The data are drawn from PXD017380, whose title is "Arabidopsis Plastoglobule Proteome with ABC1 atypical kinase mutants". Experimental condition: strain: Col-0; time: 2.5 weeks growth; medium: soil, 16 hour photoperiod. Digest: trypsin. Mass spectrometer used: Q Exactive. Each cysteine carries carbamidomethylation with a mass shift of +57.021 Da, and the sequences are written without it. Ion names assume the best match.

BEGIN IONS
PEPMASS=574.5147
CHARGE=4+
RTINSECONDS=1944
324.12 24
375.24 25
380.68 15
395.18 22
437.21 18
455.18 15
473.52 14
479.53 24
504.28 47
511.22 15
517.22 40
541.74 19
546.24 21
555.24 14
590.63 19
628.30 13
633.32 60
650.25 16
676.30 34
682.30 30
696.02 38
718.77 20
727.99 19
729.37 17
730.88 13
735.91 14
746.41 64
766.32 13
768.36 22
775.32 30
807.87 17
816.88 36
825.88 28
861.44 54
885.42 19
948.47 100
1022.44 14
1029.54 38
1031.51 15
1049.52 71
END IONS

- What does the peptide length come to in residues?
  Residue count: 20.

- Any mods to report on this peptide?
  No modification to report.

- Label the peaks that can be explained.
  - 504.28: y(4)
- 633.32: y(5)
- 746.41: y(6)
- 861.44: y(7)
- 948.47: y(8)
- 1049.52: y(9)
- 768.36: y(13)^2
- 825.88: y(14)^2
- 682.30: y(18)^3
- 727.99: y(19)^3
- 437.21: b(4)
- 380.68: b(7)^2
- 1022.44: b(9)
- 555.24: b(10)^2
- 775.32: b(14)^2
- 517.22: b(14)^3
- 729.37: y(6)-17
- 1031.51: y(9)-18
- 628.30: y(11)-18^2
- 816.88: y(14)-18^2
- 546.24: b(10)-18^2
- 766.32: b(14)-18^2

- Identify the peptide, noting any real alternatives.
  LHADAHDFDSHTSDLEEISR [99%]

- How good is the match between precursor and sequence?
  The error is +4.2 ppm, given a calculated m/z of 574.5123.

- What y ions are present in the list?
  y4, y5, y6, y7, y8, y9, y13, y14, y18 and y19.

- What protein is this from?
  Photosystem I P700 chlorophyll a apoprotein A1 (psaA, P56766), residues 49 to 68; number of other genes with the same peptide: 1.